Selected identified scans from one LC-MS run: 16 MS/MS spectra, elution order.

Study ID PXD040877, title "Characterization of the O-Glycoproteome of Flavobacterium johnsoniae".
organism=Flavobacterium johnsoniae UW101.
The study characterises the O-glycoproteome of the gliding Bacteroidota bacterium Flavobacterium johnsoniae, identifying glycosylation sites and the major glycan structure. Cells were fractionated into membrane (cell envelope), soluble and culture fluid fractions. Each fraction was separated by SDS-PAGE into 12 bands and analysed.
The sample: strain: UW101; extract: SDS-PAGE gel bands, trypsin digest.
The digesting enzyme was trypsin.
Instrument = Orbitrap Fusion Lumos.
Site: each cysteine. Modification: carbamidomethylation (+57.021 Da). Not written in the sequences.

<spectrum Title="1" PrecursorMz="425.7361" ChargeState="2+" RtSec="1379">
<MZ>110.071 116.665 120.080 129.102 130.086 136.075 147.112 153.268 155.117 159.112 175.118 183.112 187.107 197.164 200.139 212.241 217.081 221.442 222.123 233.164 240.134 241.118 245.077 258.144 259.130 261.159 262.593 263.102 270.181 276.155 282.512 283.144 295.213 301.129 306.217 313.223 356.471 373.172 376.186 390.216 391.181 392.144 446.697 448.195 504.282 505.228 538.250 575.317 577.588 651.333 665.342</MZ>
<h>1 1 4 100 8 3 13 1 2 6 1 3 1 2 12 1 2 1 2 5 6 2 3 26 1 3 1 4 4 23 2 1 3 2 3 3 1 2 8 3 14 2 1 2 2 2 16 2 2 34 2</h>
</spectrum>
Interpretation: AKLFDEK (0.90)
Chemical formula: C39H63N9O12
Error: -2.3 ppm
Precursor neutral mass: 849.458 Da
Fragment matches:
147.112 → y1
276.155 → y2
391.181 → y3
538.250 → y4
651.333 → y5
390.216 → y6 2+
200.139 → b2
313.223 → b3
575.317 → b5
129.102 → y1-H2O
130.086 → y1-NH3
258.144 → y2-H2O
259.130 → y2-NH3
373.172 → y3-H2O
183.112 → b2-NH3
295.213 → b3-H2O
217.081 → int. DE-CO
233.164 → int. LF-CO
245.077 → int. DE
261.159 → int. LF
263.102 → int. FD
376.186 → int. LFD
392.144 → int. FDE
504.282 → int. KLFD
505.228 → int. LFDE
120.080 → imm. F

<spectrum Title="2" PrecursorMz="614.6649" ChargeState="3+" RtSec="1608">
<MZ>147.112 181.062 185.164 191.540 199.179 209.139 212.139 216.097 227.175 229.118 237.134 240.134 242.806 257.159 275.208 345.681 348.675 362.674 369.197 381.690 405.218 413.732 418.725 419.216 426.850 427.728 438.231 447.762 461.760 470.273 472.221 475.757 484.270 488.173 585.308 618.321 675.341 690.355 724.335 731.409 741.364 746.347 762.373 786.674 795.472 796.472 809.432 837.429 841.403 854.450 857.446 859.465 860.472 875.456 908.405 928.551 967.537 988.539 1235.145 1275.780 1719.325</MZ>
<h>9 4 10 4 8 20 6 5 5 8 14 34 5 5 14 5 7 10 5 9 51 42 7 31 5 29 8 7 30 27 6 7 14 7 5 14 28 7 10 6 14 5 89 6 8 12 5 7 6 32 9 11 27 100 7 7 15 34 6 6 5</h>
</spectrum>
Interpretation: HVKDFNLIISGNNDKK (0.99)
Chemical formula: C81H132N24O25
Error: -3.6 ppm
Precursor neutral mass: 1840.973 Da
Fragment matches:
147.112 → y1
275.208 → y2
618.321 → y5
675.341 → y6
762.373 → y7
381.690 → y7 2+
875.456 → y8
438.231 → y8 2+
988.539 → y9
237.134 → b2
741.364 → b6
854.450 → b7
427.728 → b7 2+
967.537 → b8
484.270 → b8 2+
857.446 → y8-H2O
724.335 → b6-NH3
362.674 → b6-NH3 2+
837.429 → b7-NH3
418.725 → b7-H2O 2+
419.216 → b7-NH3 2+
475.757 → b8-NH3 2+
209.139 → a2
199.179 → int. LI-CO
227.175 → int. LI

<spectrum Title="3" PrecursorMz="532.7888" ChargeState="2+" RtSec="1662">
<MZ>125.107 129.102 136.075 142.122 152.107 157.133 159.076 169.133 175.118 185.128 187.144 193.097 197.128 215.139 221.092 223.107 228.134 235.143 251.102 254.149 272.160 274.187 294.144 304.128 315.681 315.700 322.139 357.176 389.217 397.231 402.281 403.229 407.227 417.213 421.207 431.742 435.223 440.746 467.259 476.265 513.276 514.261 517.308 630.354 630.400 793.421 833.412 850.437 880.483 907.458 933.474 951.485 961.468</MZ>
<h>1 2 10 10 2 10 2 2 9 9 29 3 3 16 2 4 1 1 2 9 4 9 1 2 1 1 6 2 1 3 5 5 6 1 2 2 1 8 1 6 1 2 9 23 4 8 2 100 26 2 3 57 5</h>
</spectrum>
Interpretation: ITGYVQEVR (0.99)
Chemical formula: C47H77N13O15
Error: -3.0 ppm
Precursor neutral mass: 1063.563 Da
Fragment matches:
175.118 → y1
274.187 → y2
403.229 → y3
630.354 → y5
315.681 → y5 2+
793.421 → y6
850.437 → y7
951.485 → y8
215.139 → b2
272.160 → b3
435.223 → b4
513.276 → y4-H2O
514.261 → y4-NH3
833.412 → y7-NH3
933.474 → y8-H2O
197.128 → b2-H2O
254.149 → b3-H2O
417.213 → b4-H2O
187.144 → a2
407.227 → a4
159.076 → int. TG
193.097 → int. GY-CO
221.092 → int. GY
228.134 → int. VQ
304.128 → int. TGY-H2O
322.139 → int. TGY
357.176 → int. VQE
421.207 → int. TGYV
136.075 → imm. Y

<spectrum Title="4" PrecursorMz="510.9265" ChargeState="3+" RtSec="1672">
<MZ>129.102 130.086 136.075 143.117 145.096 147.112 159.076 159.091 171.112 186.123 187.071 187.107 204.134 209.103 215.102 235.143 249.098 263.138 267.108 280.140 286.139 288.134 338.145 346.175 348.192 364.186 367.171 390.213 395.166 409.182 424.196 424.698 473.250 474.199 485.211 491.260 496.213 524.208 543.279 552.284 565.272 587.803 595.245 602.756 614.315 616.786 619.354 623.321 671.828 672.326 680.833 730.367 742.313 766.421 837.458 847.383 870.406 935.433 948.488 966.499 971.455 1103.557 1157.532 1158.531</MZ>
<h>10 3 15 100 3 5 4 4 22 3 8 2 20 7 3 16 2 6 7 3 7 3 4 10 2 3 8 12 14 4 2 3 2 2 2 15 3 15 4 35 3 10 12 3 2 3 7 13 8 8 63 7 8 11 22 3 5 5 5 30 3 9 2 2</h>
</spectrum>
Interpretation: AVDAAHEAFKTWGK (0.99)
Chemical formula: C70H103N19O20
Error: -3.3 ppm
Precursor neutral mass: 1529.758 Da
Fragment matches:
147.112 → y1
204.134 → y2
390.213 → y3
491.260 → y4
619.354 → y5
766.421 → y6
837.458 → y7
966.499 → y8
1103.557 → y9
552.284 → y9 2+
587.803 → y10 2+
623.321 → y11 2+
680.833 → y12 2+
730.367 → y13 2+
171.112 → b2
286.139 → b3
565.272 → b6
129.102 → y1-H2O
130.086 → y1-NH3
186.123 → y2-H2O
187.107 → y2-NH3
473.250 → y4-H2O
948.488 → y8-H2O
543.279 → y9-H2O 2+
614.315 → y11-H2O 2+
671.828 → y12-H2O 2+
672.326 → y12-NH3 2+
143.117 → a2
159.076 → int. DA-CO
187.071 → int. DA
209.103 → int. AH
215.102 → int. VD
249.098 → int. HE-H2O
267.108 → int. HE
280.140 → int. AAH
288.134 → int. TW
338.145 → int. AHE
395.166 → int. DAAH
409.182 → int. AAHE
485.211 → int. HEAF
159.091 → imm. W

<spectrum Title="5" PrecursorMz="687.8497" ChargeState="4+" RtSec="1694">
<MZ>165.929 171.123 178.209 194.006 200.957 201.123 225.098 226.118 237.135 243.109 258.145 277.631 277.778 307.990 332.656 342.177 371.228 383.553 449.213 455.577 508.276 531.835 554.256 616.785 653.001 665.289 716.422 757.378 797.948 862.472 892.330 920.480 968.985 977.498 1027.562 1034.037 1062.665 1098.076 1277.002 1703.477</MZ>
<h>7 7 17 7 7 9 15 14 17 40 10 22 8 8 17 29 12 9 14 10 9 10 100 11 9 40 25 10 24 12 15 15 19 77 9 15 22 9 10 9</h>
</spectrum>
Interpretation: KIEKPKPIQPQSGYEDDIQPDVHS (0.90)
Chemical formula: C121H190N32O41
Error: -2.5 ppm
Precursor neutral mass: 2747.370 Da
Fragment matches:
243.109 → y2
342.177 → y3
554.256 → y5
277.631 → y5 2+
371.228 → b3
1062.665 → b9
531.835 → b9 2+
716.422 → b13 2+
797.948 → b14 2+
862.472 → b15 2+
977.498 → b17 2+
1034.037 → b18 2+
1098.076 → b19 2+
225.098 → y2-H2O
665.289 → y6-NH3
332.656 → y6-H2O 2+
968.985 → b17-NH3 2+
226.118 → int. QP
237.135 → int. VH
258.145 → int. EK
449.213 → int. PDVH

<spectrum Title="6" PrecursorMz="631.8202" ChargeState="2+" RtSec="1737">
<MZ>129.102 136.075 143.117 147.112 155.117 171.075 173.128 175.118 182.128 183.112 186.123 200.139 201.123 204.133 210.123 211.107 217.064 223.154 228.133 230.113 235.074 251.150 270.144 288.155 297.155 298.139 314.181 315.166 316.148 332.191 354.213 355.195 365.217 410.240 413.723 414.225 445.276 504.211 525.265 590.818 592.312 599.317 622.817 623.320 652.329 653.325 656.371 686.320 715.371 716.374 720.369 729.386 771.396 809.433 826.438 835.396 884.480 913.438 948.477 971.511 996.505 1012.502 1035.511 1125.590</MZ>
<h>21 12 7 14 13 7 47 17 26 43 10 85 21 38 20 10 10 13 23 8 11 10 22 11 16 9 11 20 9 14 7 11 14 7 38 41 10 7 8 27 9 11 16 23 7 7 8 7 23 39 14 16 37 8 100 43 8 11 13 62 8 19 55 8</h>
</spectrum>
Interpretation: QVSIDQM[Oxidation]LQGK (0.99)
Chemical formula: C52H91N15O19S
Error: -6.2 ppm
Precursor neutral mass: 1261.626 Da
Fragment matches:
147.112 → y1
204.133 → y2
332.191 → y3
445.276 → y4
592.312 → y5
720.369 → y6
835.396 → y7
948.477 → y8
1035.511 → y9
228.133 → b2
315.166 → b3
129.102 → y1-H2O
186.123 → y2-H2O
314.181 → y3-H2O
656.371 → y6-CH4SO
771.396 → y7-CH4SO
884.480 → y8-CH4SO
971.511 → y9-CH4SO
210.123 → b2-H2O
211.107 → b2-NH3
297.155 → b3-H2O
298.139 → b3-NH3
410.240 → b4-H2O
525.265 → b5-H2O
653.325 → b6-H2O
913.438 → b8-H2O
200.139 → a2
622.817 → precursor-H2O 2+
316.148 → int. SID
504.211 → int. IDQM[Oxidation]
623.320 → precursor-H2O 2+ 13C

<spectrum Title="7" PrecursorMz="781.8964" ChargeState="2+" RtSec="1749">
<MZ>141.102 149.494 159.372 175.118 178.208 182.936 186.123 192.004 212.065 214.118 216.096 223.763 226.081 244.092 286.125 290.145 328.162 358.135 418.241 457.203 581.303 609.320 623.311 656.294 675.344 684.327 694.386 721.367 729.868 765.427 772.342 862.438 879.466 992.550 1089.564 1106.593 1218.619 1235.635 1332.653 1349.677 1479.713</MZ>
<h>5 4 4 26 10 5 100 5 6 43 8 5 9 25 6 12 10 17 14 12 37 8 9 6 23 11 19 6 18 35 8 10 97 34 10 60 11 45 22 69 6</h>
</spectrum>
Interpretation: NVNENINAIYKDR (0.99)
Chemical formula: C66H107N21O23
Error: -4.2 ppm
Precursor neutral mass: 1561.778 Da
Fragment matches:
175.118 → y1
290.145 → y2
418.241 → y3
581.303 → y4
694.386 → y5
765.427 → y6
879.466 → y7
992.550 → y8
1106.593 → y9
1235.635 → y10
1349.677 → y11
675.344 → y11 2+
214.118 → b2
328.162 → b3
457.203 → b4
684.327 → b6
862.438 → y7-NH3
1089.564 → y9-NH3
1218.619 → y10-NH3
609.320 → y10-H2O 2+
1332.653 → y11-NH3
186.123 → a2
216.096 → int. NE-CO
226.081 → int. NE-H2O
244.092 → int. NE
358.135 → int. NEN

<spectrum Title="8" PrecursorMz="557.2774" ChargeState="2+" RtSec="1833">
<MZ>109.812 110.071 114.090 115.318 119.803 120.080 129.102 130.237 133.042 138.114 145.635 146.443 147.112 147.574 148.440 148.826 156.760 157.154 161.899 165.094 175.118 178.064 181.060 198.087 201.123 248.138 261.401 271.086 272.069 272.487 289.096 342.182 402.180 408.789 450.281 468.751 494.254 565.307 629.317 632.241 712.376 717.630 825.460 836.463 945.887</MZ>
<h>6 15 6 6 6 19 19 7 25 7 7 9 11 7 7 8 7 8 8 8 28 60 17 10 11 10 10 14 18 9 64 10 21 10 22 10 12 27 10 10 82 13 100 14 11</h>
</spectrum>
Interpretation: CQIFDFKR (0.99)
Chemical formula: C50H76N14O13S
Error: -3.1 ppm
Precursor neutral mass: 1112.540 Da
Fragment matches:
175.118 → y1
450.281 → y3
565.307 → y4
712.376 → y5
825.460 → y6
289.096 → b2
402.180 → b3
468.751 → y7-NH3 2+
271.086 → b2-H2O
272.069 → b2-NH3
133.042 → a1
120.080 → imm. F

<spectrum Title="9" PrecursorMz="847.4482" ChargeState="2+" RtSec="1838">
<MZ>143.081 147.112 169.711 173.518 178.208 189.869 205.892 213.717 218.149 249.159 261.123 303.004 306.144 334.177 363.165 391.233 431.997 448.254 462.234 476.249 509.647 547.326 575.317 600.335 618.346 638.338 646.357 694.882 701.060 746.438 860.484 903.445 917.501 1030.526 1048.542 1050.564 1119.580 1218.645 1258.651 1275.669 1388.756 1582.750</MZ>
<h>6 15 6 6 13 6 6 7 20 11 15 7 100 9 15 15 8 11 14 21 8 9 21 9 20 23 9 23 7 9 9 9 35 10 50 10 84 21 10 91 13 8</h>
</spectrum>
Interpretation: AAYIGVAMGNKGTEIAK (0.99)
Chemical formula: C74H124N20O23S
Error: -3.0 ppm
Precursor neutral mass: 1692.882 Da
Fragment matches:
147.112 → y1
218.149 → y2
618.346 → y6
746.438 → y7
860.484 → y8
917.501 → y9
1048.542 → y10
1119.580 → y11
1218.645 → y12
1275.669 → y13
638.338 → y13 2+
1388.756 → y14
694.882 → y14 2+
143.081 → b2
306.144 → b3
476.249 → b5
575.317 → b6
646.357 → b7
600.335 → y6-H2O
1030.526 → y10-H2O
1258.651 → y13-NH3
448.254 → a5
547.326 → a6
334.177 → int. YIG

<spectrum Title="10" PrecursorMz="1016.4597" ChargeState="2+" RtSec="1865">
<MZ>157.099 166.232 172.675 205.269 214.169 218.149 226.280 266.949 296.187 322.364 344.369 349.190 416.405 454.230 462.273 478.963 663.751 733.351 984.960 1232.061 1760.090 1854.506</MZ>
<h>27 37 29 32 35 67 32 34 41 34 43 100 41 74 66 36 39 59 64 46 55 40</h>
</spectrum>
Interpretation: KVENFDSDM[Oxidation]NM[Oxidation]NIIMAK (0.90)
Chemical formula: C84H138N22O30S3
Error: -3.1 ppm
Precursor neutral mass: 2030.905 Da
Fragment matches:
218.149 → y2
349.190 → y3
462.273 → y4
733.351 → b6
454.230 → b4-NH3
663.751 → b11-NH3 2+

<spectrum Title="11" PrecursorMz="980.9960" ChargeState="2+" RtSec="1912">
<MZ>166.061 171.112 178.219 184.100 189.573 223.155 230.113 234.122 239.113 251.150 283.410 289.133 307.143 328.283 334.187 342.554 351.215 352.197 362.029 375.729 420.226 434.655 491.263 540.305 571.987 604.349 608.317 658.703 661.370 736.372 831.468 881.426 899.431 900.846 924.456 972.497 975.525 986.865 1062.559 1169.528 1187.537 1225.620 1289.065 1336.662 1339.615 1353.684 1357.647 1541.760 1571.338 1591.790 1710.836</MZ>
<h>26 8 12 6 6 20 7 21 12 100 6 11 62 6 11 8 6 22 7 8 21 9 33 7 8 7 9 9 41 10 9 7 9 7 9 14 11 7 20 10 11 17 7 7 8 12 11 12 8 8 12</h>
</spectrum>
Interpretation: LHTQQQYSGSGIGLALCK (0.99)
Chemical formula: C84H137N25O27S
Error: -3.2 ppm
Precursor neutral mass: 1959.977 Da
Fragment matches:
307.143 → y2
420.226 → y3
491.263 → y4
604.349 → y5
661.370 → y6
831.468 → y8
975.525 → y10
1062.559 → y11
1225.620 → y12
1353.684 → y13
1710.836 → y16
924.456 → y17 2+
251.150 → b2
352.197 → b3
608.317 → b5
736.372 → b6
899.431 → b7
1187.537 → b11
1357.647 → b13
1541.760 → b15
289.133 → y2-H2O
1336.662 → y13-NH3
1591.790 → y15-H2O
334.187 → b3-H2O
881.426 → b7-H2O
1169.528 → b11-H2O
223.155 → a2
171.112 → int. GI
230.113 → int. TQ
239.113 → int. HT

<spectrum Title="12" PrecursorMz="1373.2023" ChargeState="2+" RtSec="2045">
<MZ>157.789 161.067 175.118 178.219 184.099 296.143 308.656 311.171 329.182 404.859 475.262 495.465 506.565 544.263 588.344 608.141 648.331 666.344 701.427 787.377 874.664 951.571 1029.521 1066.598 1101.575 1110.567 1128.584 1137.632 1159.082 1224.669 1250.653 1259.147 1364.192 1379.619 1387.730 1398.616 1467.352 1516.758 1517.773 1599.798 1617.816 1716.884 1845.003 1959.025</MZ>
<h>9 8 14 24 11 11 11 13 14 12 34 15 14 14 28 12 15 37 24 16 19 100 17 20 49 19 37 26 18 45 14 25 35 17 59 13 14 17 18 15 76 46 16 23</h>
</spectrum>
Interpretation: LDVTDKDNKVTEYSADHIIIATGAR (0.99)
Chemical formula: C118H193N33O42
Error: -2.9 ppm
Precursor neutral mass: 2744.390 Da
Fragment matches:
175.118 → y1
475.262 → y5
588.344 → y6
701.427 → y7
951.571 → y9
1066.598 → y10
1137.632 → y11
1224.669 → y12
1387.730 → y13
1516.758 → y14
1617.816 → y15
1716.884 → y16
1959.025 → y18
1101.575 → y20 2+
1159.082 → y21 2+
1259.147 → y23 2+
544.263 → b5
787.377 → b7
1029.521 → b9
1128.584 → b10
1599.798 → y15-H2O
1110.567 → b10-H2O
1364.192 → precursor-H2O 2+
1517.773 → y14 13C

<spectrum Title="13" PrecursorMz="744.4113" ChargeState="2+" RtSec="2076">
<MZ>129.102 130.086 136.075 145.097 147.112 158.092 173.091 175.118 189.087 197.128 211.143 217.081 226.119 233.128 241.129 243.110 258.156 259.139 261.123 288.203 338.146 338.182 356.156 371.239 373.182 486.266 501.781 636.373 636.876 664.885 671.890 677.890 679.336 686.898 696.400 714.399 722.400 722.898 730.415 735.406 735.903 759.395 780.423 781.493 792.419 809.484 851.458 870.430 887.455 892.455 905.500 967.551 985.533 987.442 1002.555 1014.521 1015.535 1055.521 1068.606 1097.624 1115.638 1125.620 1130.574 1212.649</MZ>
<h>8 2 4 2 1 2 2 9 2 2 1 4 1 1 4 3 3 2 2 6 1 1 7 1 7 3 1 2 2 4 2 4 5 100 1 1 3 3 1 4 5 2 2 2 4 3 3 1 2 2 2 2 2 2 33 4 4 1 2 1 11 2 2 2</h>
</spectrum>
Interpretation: DTRIPLISATGSTR (0.99)
Chemical formula: C62H110N20O22
Error: -1.6 ppm
Precursor neutral mass: 1486.808 Da
Fragment matches:
175.118 → y1
679.336 → y7
792.419 → y8
905.500 → y9
1002.555 → y10
501.781 → y10 2+
1115.638 → y11
636.373 → y12 2+
686.898 → y13 2+
217.081 → b2
373.182 → b3
486.266 → b4
696.400 → b6
809.484 → b7
967.551 → b9
1068.606 → b10
1125.620 → b11
1212.649 → b12
158.092 → y1-NH3
258.156 → y2-H2O
259.139 → y2-NH3
985.533 → y10-NH3
1097.624 → y11-H2O
677.890 → y13-H2O 2+
356.156 → b3-NH3
189.087 → a2
781.493 → a7
735.406 → precursor-H2O 2+
735.903 → precursor-NH3 2+
145.097 → int. AT-CO
173.091 → int. AT
211.143 → int. IP
371.239 → int. TRI
636.876 → y12 2+ 13C

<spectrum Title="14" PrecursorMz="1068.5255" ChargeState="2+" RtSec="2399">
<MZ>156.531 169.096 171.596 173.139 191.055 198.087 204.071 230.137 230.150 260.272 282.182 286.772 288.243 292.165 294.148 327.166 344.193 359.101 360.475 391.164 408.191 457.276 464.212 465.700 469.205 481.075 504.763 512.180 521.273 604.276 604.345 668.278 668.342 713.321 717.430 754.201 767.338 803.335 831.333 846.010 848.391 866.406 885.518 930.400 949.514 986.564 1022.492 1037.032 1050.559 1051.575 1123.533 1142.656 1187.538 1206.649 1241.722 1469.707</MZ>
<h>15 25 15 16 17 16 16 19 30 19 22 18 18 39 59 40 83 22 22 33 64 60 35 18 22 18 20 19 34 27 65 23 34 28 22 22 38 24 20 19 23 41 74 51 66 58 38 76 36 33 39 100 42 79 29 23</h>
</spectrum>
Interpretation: YKGDGM[Oxidation]YVGVTPALFINM[Oxidation]K (0.99)
Chemical formula: C97H150N22O28S2
Error: -3.1 ppm
Precursor neutral mass: 2135.036 Da
Fragment matches:
294.148 → y2
408.191 → y3
521.273 → y4
668.342 → y5
949.514 → y8
1050.559 → y9
1206.649 → y11
292.165 → b2
464.212 → b4
831.333 → b7
930.400 → b8
1187.538 → b11
230.150 → y2-CH4SO
344.193 → y3-CH4SO
391.164 → y3-NH3
457.276 → y4-CH4SO
604.345 → y5-CH4SO
717.430 → y6-CH4SO
885.518 → y8-CH4SO
986.564 → y9-CH4SO
1142.656 → y11-CH4SO
1241.722 → y12-CH4SO
767.338 → b7-CH4SO
866.406 → b8-CH4SO
1022.492 → b10-CH4SO
1123.533 → b11-CH4SO
803.335 → a7
282.182 → int. PAL

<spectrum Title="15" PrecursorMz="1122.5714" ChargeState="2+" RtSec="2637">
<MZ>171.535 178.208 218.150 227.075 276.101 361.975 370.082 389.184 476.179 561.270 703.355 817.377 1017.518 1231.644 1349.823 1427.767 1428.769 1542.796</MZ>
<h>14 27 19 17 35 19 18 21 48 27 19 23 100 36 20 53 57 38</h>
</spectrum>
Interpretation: AEAGM[Oxidation]IIDPVTLPTNSTIADAK (0.90)
Chemical formula: C96H162N24O35S
Error: -3.2 ppm
Precursor neutral mass: 2243.128 Da
Fragment matches:
218.150 → y2
1017.518 → y10
1231.644 → y12
1427.767 → y14
1542.796 → y15
476.179 → b5
817.377 → b8
276.101 → int. AGM[Oxidation]
389.184 → int. AGM[Oxidation]I
1428.769 → y14 13C

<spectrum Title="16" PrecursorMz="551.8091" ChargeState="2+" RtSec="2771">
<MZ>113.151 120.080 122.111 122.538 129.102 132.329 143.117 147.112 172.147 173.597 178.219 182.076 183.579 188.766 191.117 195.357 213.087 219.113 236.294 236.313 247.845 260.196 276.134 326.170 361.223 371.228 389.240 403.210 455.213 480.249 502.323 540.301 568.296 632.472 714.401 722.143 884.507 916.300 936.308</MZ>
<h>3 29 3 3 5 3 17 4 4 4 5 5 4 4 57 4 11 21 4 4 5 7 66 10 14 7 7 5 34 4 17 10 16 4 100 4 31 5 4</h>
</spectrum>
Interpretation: AFGIPDIELK (0.99)
Chemical formula: C52H83N11O15
Error: -3.0 ppm
Precursor neutral mass: 1101.604 Da
Fragment matches:
147.112 → y1
260.196 → y2
389.240 → y3
502.323 → y4
714.401 → y6
884.507 → y8
219.113 → b2
276.134 → b3
129.102 → y1-H2O
371.228 → y3-H2O
191.117 → a2
213.087 → int. PD
326.170 → int. IPD
455.213 → int. PDIE
568.296 → int. PDIEL
120.080 → imm. F